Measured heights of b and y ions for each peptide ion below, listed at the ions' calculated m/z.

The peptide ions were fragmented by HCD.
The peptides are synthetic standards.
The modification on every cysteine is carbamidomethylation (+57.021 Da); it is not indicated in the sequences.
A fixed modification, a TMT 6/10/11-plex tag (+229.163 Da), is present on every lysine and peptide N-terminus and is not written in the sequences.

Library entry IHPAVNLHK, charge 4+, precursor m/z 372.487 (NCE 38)
240.660;7 b2++
257.171;43 y2++
289.187;8 b3++
313.713;7 y3++
324.705;23 b4++
336.545;4 y7+++
343.254;79 b1
370.734;13 y4++
374.239;7 b5++
376.276;100 y1
420.269;7 y5++
431.261;8 b6++
455.787;12 y6++
480.313;55 b2
504.314;2 y7++
513.335;50 y2
626.419;7 y3
648.403;2 b4
740.462;8 y4
747.471;1 b5

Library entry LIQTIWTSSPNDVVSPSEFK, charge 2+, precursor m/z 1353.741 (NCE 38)
343.254;82 b1
376.276;45 y1
456.338;65 b2
523.344;44 y2
584.397;65 b3
652.387;16 y3
685.445;94 b4
739.419;6 y4
798.529;72 b5
836.472;100 y5
923.504;71 y6
984.608;27 b6
1022.572;22 y7
1085.656;18 b7
1121.640;16 y8
1172.688;6 b8
1236.667;6 y9
1259.720;8 b9
1350.710;1 y10
1447.763;17 y11
1534.795;3 y12
1585.842;4 b12
1621.827;4 y13
1684.911;2 b13
1722.875;3 y14
1908.954;2 y15

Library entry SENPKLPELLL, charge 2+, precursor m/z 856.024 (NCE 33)
245.186;3 y2
317.202;10 b1
358.270;1 y3
446.245;22 b2
507.803;32 b5++
560.288;27 b3
564.345;100 b6++
584.365;14 y5
612.871;4 b7++
657.341;2 b4
677.393;98 b8++
697.449;2 y6
733.935;97 b9++
790.477;77 b10++
1014.598;5 b5
1127.682;9 b6
1151.760;7 y8
1265.803;2 y9

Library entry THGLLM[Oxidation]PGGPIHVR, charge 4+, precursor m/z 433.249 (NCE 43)
175.119;55 y1
206.127;15 y3++
234.642;93 b2++
263.153;100 b3++
274.187;34 y2
311.195;9 y5++
319.695;83 b4++
331.218;28 b1
339.706;5 y6++
368.217;4 y7++
376.237;49 b5++
411.246;59 y3
416.743;6 y8++
449.755;21 b6++
468.277;20 b2
524.330;20 y4
525.298;76 b3
621.383;13 y5
638.382;35 b4
678.405;14 y6
735.426;30 y7
751.466;8 b5
832.479;10 y8
898.502;2 b6

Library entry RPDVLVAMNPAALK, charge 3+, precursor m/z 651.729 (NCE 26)
299.679;9 b3++
364.747;46 y5++
376.276;22 y1
421.768;5 y6++
455.290;10 b6++
489.360;20 y2
490.808;20 b7++
556.328;27 b8++
560.397;29 y3
598.351;2 b3
613.350;100 b9++
631.434;14 y4
661.876;12 b10++
697.395;22 b11++
728.487;49 y5
732.913;26 b12++
789.455;6 b13++
842.530;11 y6
973.570;2 y7
980.609;5 b7
1111.650;5 b8
1225.693;9 b9